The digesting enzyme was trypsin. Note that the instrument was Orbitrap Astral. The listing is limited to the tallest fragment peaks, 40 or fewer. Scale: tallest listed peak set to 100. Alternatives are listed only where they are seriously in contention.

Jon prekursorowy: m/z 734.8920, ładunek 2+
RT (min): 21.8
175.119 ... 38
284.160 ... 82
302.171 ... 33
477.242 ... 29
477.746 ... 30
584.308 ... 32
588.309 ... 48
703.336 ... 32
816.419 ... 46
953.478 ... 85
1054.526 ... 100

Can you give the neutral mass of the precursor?
By the relation M = (m/z − 1.00728) × 2, M is 1467.769 Da.

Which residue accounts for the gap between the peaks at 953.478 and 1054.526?
Gap of 101.048 observed, consistent with residue mass 101.048 for threonine (T).

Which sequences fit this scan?
TSLITHLDNVAER
Certainty: 0.99
Runners-up: nothing close

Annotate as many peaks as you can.
* 175.12 = y1
* 284.16 = b3-H2O
* 302.17 = b3
* 477.24 = y8^2
* 477.75 = y8^2+i
* 584.31 = y10^2
* 588.31 = y5
* 703.34 = y6
* 816.42 = y7
* 953.48 = y8
* 1054.53 = y9

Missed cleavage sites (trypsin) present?
No, none.